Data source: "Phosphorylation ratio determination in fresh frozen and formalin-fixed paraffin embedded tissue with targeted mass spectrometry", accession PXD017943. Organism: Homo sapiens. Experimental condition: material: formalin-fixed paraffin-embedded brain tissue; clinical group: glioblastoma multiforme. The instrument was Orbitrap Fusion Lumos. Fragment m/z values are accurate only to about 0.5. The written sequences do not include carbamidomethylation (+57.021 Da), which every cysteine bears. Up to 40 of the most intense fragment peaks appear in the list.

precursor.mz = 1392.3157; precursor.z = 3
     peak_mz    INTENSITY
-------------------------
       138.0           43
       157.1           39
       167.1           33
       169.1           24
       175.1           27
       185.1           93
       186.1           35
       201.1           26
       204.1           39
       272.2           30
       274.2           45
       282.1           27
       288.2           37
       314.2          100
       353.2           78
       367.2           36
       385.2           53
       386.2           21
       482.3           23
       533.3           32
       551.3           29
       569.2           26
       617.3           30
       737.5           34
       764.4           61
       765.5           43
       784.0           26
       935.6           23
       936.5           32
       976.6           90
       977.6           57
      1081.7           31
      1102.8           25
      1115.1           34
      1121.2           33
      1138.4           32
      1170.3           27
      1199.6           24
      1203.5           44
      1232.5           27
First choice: no reliable match
Precursor neutral mass: 4173.925 Da